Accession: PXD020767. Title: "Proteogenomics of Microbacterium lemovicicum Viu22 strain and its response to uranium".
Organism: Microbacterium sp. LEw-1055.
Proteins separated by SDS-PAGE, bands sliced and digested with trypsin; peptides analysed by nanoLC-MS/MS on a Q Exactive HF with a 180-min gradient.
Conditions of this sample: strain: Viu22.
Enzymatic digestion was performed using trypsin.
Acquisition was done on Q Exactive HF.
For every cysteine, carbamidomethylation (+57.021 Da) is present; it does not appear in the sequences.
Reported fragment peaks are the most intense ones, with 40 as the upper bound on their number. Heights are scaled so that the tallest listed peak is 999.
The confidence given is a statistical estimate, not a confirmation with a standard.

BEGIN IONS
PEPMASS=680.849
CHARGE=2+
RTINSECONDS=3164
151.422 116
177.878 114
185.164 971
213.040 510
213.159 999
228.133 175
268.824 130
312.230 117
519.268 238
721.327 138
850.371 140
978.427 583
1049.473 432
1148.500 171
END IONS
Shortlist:
#1 LVVAGAESDACIR (confidence 99%)
Elemental formula: C56H97N17O20S
Theoretical neutral mass: 1359.6816 Da
Bonds covered: 6 of 12
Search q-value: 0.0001
Peak assignments:
185.164 → a2
213.159 → b2
228.133 → int. VAG
312.230 → b3
519.268 → y4
721.327 → y6
850.371 → y7
978.427 → y9
1049.473 → y10